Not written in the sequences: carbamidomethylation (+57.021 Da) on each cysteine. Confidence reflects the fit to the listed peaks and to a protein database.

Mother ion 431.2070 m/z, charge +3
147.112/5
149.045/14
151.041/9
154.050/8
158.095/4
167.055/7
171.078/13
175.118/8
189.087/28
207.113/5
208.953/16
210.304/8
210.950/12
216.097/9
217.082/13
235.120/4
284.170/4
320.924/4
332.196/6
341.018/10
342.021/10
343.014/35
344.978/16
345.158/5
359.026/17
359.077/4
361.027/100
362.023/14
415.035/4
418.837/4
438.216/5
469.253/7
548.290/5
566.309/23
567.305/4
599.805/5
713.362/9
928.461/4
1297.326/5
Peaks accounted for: 189.09: a2, 566.31: y5, 217.08: b2, 713.36: y6, 469.25: y4, 332.20: y3, 147.11: y1, 928.46: y8
Best match: SEFSQFPHGQK, 99%
Mods: none
Monoisotopic mass: 1290.5993 Da
Error: -0.1 ppm
Protein match: Semenogelin-1 (SEMG1, P04279)
Position in protein: 34-44
Precursor neutral mass: 1290.599 Da
Specificity: one end was not made by the enzyme

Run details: This sample is of Homo sapiens origin. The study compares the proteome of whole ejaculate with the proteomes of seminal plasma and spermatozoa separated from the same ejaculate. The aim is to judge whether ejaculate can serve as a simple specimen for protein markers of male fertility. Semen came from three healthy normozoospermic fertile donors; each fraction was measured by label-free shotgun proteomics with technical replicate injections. Experimental condition: material: spermatozoa; clinical group: healthy normozoospermic fertile. The enzyme used for digestion was trypsin. The experiment used Q Exactive HF as its mass spectrometer.